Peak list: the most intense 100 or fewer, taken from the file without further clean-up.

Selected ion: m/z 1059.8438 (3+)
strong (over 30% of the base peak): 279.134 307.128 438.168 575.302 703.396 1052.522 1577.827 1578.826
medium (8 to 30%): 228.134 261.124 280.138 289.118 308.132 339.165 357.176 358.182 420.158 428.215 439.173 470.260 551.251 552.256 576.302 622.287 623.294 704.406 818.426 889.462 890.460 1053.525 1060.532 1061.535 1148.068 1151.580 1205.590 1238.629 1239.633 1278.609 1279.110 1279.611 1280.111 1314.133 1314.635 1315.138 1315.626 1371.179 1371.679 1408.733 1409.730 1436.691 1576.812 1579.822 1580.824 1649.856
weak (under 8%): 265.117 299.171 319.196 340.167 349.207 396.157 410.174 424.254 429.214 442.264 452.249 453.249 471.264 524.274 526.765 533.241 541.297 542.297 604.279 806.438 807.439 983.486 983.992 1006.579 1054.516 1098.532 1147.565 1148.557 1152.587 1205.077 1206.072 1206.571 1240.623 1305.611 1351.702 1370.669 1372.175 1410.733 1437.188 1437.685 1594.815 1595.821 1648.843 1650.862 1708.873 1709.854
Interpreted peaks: y3+ (349.207), y5+ (575.302), y6+ (703.396), y7+ (818.426), y8+ (889.462), y9+ (1052.522), y9++ (526.765), y10+ (1151.580), y11+ (1238.629), y12+ (1351.702), y13+ (1408.733), y14+ (1594.815), y15+ (1708.873), y17++ (983.486), y20++ (1147.565), y21++ (1205.077), y22++ (1278.609), y23++ (1314.133), y24++ (1370.669), b2+ (307.128), b3+ (438.168), b4+ (551.251), b5+ (622.287), y14-H2O+ (1576.812), y23-NH3++ (1305.611), b2-H2O+ (289.118), b3-H2O+ (420.158), b4-H2O+ (533.241), b5-H2O+ (604.279), a2+ (279.134), a3+ (410.174), a2+ M+1 (280.138), b2+ M+1 (308.132), b3+ M+1 (439.173), b4+ M+1 (552.256), y5+ M+1 (576.302), b5+ M+1 (623.294), y6+ M+1 (704.406), y8+ M+1 (890.460), y17++ M+1 (983.992), y9+ M+1 (1053.525), y20++ M+1 (1148.068), y10+ M+1 (1152.587), y11+ M+1 (1239.633), y22++ M+1 (1279.110), y22++ M+2 (1279.611), y22++ M+3 (1280.111), y23++ M+1 (1314.635), y23++ M+2 (1315.138), y24++ M+1 (1371.179), y24++ M+2 (1371.679), y24++ M+3 (1372.175), y13+ M+1 (1409.730), y13+ M+2 (1410.733), y14+ M+1 (1595.821)
ID: [Acetyl]-TYMLAFDVNDEKNWGLSVYADKPETTK, 85%
Chemical formula: C143H213N33O47S
Calculated monoisotopic mass: 3176.5012 Da
Error: +2.6 ppm
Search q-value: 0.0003
From protein: Alpha-1-acid glycoprotein 1 (ORM1, P02763)
Observed mass: 3176.510 Da
Order not shown by the fragments: T1-Y2, V8-D10, E11-K12, P23-E24, T25-K27

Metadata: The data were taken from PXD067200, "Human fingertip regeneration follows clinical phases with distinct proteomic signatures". Organism: Homo sapiens. Recorded for this sample: material: wound fluid; clinical group: fingertip amputation wound; treatment: silicone finger cap. The peptides result from digestion with trypsin. The data come from Q Exactive HF.